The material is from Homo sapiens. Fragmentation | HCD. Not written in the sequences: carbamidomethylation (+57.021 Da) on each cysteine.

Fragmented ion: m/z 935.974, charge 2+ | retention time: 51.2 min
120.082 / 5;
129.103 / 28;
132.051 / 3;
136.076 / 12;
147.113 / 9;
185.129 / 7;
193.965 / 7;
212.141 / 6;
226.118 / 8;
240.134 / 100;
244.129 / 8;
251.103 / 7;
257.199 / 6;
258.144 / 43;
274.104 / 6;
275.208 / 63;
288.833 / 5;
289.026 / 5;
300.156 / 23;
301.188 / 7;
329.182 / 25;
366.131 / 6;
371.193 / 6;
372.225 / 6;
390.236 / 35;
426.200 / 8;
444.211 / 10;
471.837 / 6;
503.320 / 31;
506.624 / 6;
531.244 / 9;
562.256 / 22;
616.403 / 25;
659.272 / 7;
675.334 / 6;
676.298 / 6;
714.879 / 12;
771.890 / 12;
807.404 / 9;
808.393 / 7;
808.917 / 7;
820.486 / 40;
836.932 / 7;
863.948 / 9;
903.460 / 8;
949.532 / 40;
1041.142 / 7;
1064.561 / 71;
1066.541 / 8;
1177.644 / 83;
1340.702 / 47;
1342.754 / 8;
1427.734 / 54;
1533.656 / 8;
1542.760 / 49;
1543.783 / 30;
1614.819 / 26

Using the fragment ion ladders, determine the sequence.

Precursor (2+) at m/z 935.974: neutral mass 1869.933 Da.

y ladder from the C-terminus, baseline water + proton = 19.018:
y1 147.113: +128.095 = K
y2 275.208: +128.095 = K
y3 390.236: +115.028 = D
y4 503.320: +113.084 = L/I
y5 616.403: +113.083 = L/I
y7 820.486: +204.083 = perhaps F + G (order unknown)
y8 949.532: +129.046 = E
y9 1064.561: +115.029 = D
y10 1177.644: +113.083 = L/I
y11 1340.702: +163.058 = Y
y12 1427.734: +87.032 = S
y13 1542.760: +115.026 = D
Delta (MH+ - last y): 328.18 = an unread stretch

Stepping through the b ions from the N-terminus, beginning from a proton (1.007):
b 258.144: +257.137 = perhaps E + K, or R + T (order unknown)
b 329.182: +71.038 = A
b 444.211: +115.029 = D
b 531.244: +87.033 = S

Result: [257.137]ADSYLDE[204.083]LLDKK, incomplete where a mass is shown. Any L could be I.

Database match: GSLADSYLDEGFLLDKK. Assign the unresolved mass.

257.137: GSL, 257.138 by calculation
204.083: GF, 204.090 by calculation
The whole peptide comes to 1869.936 Da, against 1869.933 measured.

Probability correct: 99%
Assignments:
b3-H2O 240.134
y10 1177.644
y9 1064.561
y2 275.208
y12 1427.734
y13 1542.760
y11 1340.702
b3 258.144
y8 949.532
y7 820.486
y3 390.236
y4 503.320
y1-H2O 129.103
y5 616.403
b4 329.182
int(LAD) 300.156
imm(Y) 136.076
y13^2 771.890
b5 444.211
y15^2 863.948
b6 531.244
y1 147.113
b5-H2O 426.200
int(DK) 244.129
int(SY) 251.103
int(LA) 185.129
a4 301.188
y3-H2O 372.225
int(ADS) 274.104
int(DSY) 366.131
b7-H2O 676.298
y2-H2O 257.199
imm(F) 120.082